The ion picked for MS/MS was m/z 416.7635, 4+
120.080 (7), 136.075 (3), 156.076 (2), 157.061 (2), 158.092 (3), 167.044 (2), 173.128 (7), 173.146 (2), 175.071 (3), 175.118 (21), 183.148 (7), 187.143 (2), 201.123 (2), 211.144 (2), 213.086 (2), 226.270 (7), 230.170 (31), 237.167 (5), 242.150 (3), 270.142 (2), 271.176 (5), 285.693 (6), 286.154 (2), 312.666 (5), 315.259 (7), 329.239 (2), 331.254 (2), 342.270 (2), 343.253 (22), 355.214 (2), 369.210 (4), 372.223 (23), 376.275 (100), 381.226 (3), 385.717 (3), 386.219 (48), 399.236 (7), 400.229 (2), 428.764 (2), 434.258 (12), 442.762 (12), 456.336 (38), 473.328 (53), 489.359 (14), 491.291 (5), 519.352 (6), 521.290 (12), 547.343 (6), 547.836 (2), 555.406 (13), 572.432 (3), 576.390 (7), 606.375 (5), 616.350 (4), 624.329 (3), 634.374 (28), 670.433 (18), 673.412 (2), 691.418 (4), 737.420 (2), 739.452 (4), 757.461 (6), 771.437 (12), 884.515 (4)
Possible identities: {"[TMT6plex]-YQIHIPLPPK[TMT6plex]": 0.99}
PTMs: a TMT 6/10/11-plex tag on the N-terminus and a TMT 6/10/11-plex tag on K10
Precursor error: +1.3 ppm
Share of listed intensity explained: 53%
Cleavages seen: 8 of 9
Protein match: 26S proteasome regulatory subunit 7 (PSMC2, P35998)
Residues: 147-156
Organism: Homo sapiens
Neutral mass: 1663.025 Da
Annotated peaks: imm Y at 136.075, internal IP-CO at 183.148, internal IP at 211.144, whole tag at 230.170, y2(2+) at 237.167, internal QI at 242.150, y3(2+) at 285.693, y1 at 376.275, b4(2+) at 386.219, b5(2+) at 442.762, y2 at 473.328, b6(2+) at 491.291, b2 at 521.290, b7(2+) at 547.836, a3 at 606.375, b3 at 634.374, b4 at 771.437, b5 at 884.515

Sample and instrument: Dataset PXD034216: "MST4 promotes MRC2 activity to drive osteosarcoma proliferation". Taxonomy: Homo sapiens. Conditions of this sample: strain: SaOS-2; material: osteosarcoma cells; tmt mix: MST4 overexpression and empty vector control, three replicates each. Protease: trypsin. The spectra come from Orbitrap Fusion, and fragmentation was by HCD.